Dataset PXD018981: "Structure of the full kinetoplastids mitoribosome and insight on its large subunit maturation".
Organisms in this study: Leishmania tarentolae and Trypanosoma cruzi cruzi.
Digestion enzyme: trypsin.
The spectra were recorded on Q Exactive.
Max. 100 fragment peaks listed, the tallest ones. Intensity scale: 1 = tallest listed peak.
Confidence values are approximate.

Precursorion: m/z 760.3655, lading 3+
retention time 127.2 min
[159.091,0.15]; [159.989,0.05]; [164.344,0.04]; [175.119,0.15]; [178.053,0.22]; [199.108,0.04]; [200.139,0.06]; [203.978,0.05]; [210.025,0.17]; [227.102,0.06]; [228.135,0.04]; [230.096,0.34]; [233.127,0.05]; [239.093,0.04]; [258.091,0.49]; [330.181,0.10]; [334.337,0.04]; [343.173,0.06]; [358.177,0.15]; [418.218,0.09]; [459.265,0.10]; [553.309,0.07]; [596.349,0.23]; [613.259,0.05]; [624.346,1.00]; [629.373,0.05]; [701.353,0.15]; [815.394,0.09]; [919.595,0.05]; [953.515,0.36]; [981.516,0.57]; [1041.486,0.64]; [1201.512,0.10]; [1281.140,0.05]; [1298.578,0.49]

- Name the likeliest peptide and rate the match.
  #1 RGEPLAPPYPC[+57.0215]PENPWGWR: 0.99

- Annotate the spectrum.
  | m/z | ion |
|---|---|
| 159.091 | immonium W |
| 175.119 | y1 |
| 199.108 | int(EP-28) |
| 227.102 | int(EP) |
| 230.096 | int(PC[+57.0215]-28) |
| 258.091 | int(PC[+57.0215]) |
| 343.173 | b3 |
| 358.177 | int(PPY) |
| 418.218 | y3 |
| 553.309 | b5 |
| 596.349 | a6 |
| 624.346 | b6 |
| 701.353 | y5 |
| 815.394 | y6 |
| 953.515 | a9 |
| 981.516 | b9 |
| 1041.486 | y8 |
| 1201.512 | y9 |
| 1298.578 | y10 |

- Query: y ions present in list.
  y1, y3, y5, y6, y8, y9 and y10.

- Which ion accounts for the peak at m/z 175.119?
  The annotation at m/z 175.119 is y1, which stands for the last residue (R), charge 1+.

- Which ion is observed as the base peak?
  The peak at m/z 624.346 is assigned to b6, which represents the first 6 residues (RGEPLA), charge 1+.

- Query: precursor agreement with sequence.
  The calculated m/z equals 760.3653; accordingly, the error equals +0.2 ppm.